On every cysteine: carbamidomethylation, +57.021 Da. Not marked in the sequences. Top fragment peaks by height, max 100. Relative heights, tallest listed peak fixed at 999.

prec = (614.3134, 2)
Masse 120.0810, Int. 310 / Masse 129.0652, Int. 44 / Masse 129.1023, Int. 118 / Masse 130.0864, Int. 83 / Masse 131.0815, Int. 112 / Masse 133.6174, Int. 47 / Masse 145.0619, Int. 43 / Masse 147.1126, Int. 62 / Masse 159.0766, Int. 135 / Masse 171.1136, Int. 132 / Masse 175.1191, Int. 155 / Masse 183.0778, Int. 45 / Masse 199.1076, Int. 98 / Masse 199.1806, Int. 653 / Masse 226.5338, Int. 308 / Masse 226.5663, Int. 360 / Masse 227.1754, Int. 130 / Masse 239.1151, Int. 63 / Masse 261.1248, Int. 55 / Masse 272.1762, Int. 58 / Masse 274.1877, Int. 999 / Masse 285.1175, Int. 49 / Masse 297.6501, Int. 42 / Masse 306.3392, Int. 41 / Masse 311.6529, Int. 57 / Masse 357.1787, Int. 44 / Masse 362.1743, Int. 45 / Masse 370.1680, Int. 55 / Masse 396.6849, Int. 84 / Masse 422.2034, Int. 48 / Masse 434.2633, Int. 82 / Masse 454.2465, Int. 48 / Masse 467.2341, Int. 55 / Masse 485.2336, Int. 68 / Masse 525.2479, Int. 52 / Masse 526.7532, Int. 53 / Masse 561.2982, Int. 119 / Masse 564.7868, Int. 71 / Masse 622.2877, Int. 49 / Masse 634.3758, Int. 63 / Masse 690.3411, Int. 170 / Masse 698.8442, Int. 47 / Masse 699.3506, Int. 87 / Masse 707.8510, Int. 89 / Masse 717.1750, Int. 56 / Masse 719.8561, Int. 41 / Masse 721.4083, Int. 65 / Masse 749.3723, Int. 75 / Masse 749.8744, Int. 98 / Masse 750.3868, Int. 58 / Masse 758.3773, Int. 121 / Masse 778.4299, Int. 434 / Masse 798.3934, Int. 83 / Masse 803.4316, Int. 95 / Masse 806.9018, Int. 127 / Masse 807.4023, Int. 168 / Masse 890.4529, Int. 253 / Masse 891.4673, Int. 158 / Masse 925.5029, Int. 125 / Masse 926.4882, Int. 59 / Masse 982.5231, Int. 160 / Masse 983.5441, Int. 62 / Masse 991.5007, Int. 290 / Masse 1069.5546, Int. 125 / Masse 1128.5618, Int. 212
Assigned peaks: 147.1126: y1 +K; 434.2633: y4 +STV; 634.3758: y6 +SL; 721.4083: y7 +S; 778.4299: y8 +G; 925.5029: y9 +F; 982.5231: y10 +G; 1069.5546: y11 +S; 159.0766: b2 +AS; 129.1023: y1-H2O; 130.0864: y1-NH3; 454.2465: y9-H2O^2; 285.1175: b4-H2O; 131.0815: a2; 120.0810: F immonium
Best hit: ASSGFGSSLSTVK (near certain, 99%)
Calculated mass: 1226.6143 Da
Mass error: -1.7 ppm
Share of listed intensity explained: 23%
Bond coverage: 8 of 12
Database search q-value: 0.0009
Protein: Nucleoporin Nup186/Nup192/Nup205 (FOMPIDRAFT_1019944, S8EYE5)
Observed mass: 1226.612 Da
Residues the ladder does not order: A1-S2, S8-L9, S10-V12
Likely interfering peptide: LIPTGTQHTSIETADVR [z=3] - 175.1191: y1; 227.1754: b2; 274.1877: y2; 561.2982: y5; 690.3411: y6; 803.4316: y7; 890.4529: y8; 991.5007: y9; 1128.5618: y10

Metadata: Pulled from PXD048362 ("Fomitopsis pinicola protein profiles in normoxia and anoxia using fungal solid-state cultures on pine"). Organism of origin: Fomitopsis pinicola. The digesting enzyme was trypsin. Which instrument? Orbitrap Exploris 480.